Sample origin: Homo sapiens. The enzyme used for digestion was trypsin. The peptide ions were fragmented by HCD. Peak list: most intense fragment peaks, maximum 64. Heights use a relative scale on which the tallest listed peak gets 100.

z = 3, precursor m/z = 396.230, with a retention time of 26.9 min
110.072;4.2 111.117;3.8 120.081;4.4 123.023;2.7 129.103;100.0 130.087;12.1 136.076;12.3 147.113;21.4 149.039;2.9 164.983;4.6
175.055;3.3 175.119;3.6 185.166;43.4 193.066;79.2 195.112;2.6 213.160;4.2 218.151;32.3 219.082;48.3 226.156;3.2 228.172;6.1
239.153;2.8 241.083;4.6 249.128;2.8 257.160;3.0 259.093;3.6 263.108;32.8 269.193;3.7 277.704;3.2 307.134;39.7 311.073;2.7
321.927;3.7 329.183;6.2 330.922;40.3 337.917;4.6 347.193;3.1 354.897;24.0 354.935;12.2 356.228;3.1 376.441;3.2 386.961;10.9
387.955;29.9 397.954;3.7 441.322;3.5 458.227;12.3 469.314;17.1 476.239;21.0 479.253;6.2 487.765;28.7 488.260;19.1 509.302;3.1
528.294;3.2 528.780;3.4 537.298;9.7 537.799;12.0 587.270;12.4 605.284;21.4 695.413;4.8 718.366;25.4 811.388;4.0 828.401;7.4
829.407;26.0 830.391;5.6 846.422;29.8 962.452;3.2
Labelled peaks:
mz,ion
147.113,y1 +K
218.151,y2 +A
347.193,y3 +E
476.239,y4 +E
605.284,y5 +E
718.366,y6 +L
846.422,y7 +Q
487.765,y8++ +K
537.298,y9++ +V
213.160,b2 +LV
469.314,b4 +KQ
356.228,b6++ +LE
129.103,y1-H2O
130.087,y1-NH3
329.183,y3-H2O
458.227,y4-H2O
587.270,y5-H2O
829.407,y7-NH3
479.253,y8-NH3++
528.294,y9-H2O++
528.780,y9-NH3++
226.156,b4-H2O++
185.166,a2
441.322,a4
537.799,y9++ M+1
Proposed sequence: LVKQLEEEAK
P(correct): 0.99
Chemical formula: C52H91N13O18
Backbone bonds with an ion: 9 of 9
Taxon: Homo sapiens
Stretches of unproven order: none